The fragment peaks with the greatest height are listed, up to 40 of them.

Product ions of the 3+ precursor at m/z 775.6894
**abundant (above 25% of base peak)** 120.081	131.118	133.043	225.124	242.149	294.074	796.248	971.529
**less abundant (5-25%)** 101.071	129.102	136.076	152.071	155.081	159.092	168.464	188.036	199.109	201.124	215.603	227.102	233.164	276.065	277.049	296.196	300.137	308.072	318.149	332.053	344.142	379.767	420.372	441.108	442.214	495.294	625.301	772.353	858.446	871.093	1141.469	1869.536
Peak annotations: 294.074 = y2, 441.108 = y3, 796.248 = y6, 242.149 = b2, 276.065 = y2-H2O, 225.124 = b2-NH3, 442.214 = b4-H2O, 300.137 = int MSV-H2O, 318.149 = int MSV, 495.294 = int PGILN, 101.071 = Q immonium, 133.043 = C(cam) immonium
Peptide candidates:
1. LQMSVPGILNPHEIPEEM(+15.99)C(+57.02)D (low, 60%)

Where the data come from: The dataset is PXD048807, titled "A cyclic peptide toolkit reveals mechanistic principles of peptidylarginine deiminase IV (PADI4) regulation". Species: Mus musculus. The sample: strain: E14 mouse embryonic stem cells; material: cell lysate; genotype: stable expression of human PADI4; extract: cyclic peptide pull-down. Digestion: trypsin. Acquisition details: instrument Q Exactive, fragmentation HCD.